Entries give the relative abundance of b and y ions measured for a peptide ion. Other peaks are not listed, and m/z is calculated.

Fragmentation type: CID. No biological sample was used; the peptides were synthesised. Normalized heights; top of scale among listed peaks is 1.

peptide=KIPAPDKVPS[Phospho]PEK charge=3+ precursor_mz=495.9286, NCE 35
187.108, 0.03 "y3++"
242.186, 0.08 "b2"
254.168, 0.01 "b5++"
276.155, 0.01 "y2"
319.133, 0.03 "y5++"
368.667, 0.04 "y6++"
373.208, 0.07 "y3"
410.276, 0.02 "b4"
425.263, 0.12 "b8++"
432.715, 0.05 "y7++"
473.790, 0.08 "b9++"
490.228, 0.12 "y8++"
507.329, 0.02 "b5"
538.755, 0.17 "y9++"
540.207, 0.03 "y4"
557.289, 0.01 "b10++"
574.273, 0.24 "y10++"
605.815, 0.01 "b11++"
622.800, 1.00 "y11++"
637.259, 0.22 "y5"
670.336, 0.04 "b12++"
679.342, 0.25 "y12++"
736.328, 0.02 "y6"
750.451, 0.03 "b7"
1076.502, 0.01 "y9"

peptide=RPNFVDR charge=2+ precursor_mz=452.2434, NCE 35
175.119, 0.62 "y1"
254.161, 0.27 "b2"
258.140, 0.05 "b4++"
268.645, 0.02 "y4++"
290.146, 0.01 "y2"
307.674, 0.03 "b5++"
325.666, 0.01 "y5++"
365.188, 0.05 "b6++"
368.204, 0.03 "b3"
374.193, 0.21 "y6++"
389.214, 0.07 "y3"
515.273, 1.00 "b4"
536.283, 0.19 "y4"
614.341, 0.22 "b5"
650.326, 0.28 "y5"
729.368, 0.98 "b6"
747.378, 0.32 "y6"

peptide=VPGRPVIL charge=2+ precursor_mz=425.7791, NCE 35
132.102, 0.04 "y1"
197.128, 0.04 "b2"
245.186, 0.04 "y2"
303.690, 0.03 "b6++"
360.232, 0.23 "b7++"
376.245, 1.00 "y7++"
410.251, 0.03 "b4"
441.307, 0.01 "y4"
606.372, 0.07 "b6"
654.430, 0.12 "y6"
719.456, 0.13 "b7"
751.482, 0.07 "y7"